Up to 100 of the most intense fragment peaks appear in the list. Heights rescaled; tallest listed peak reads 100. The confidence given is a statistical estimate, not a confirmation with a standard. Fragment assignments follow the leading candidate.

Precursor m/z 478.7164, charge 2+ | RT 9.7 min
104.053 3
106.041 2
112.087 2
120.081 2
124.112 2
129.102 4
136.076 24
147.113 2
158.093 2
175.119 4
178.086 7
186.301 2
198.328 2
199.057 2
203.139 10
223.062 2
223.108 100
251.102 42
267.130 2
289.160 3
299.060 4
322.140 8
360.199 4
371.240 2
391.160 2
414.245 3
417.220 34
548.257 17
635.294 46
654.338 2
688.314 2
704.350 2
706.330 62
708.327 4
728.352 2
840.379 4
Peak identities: 175.119 [y1 +R]; 289.160 [y3 +GG]; 360.199 [y4 +A]; 417.220 [y5 +G]; 548.257 [y6 +M]; 635.294 [y7 +S]; 706.330 [y8 +A]; 251.102 [b2 +SY]; 322.140 [b3 +A]; 158.093 [y1-NH3]; 688.314 [y8-H2O]; 391.160 [b4-H2O]; 223.108 [a2]; 104.053 [imm(M)]; 112.087 [imm(R-NH3)]; 136.076 [imm(Y)]
What it could be:
  SYASMGAGGR - firm
Modifications: none
Elemental formula: C38H61N13O14S
Calculated mass: 955.4182 Da
Precursor mass error: +0.1 ppm
Matched intensity: 85%
Bonds covered: 7 of 9
Protein match: Membrane protein (CD630_00300, Q18CB5)
Location: 79-88
Species: Clostridioides difficile
Stretches of unproven order: S1-Y2

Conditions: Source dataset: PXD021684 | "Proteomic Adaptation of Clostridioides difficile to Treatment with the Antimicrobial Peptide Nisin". Species of origin: Clostridioides difficile 630. Conditions of this sample: strain: 630Δerm; genotype: wild type; material: cells; medium: brain heart infusion; treatment: none (control, before nisin); time: 0 min; extract: membrane fraction; method: Q Exactive, top10 DDA. Digestion of the proteins employed trypsin. Precursor fragmentation: HCD.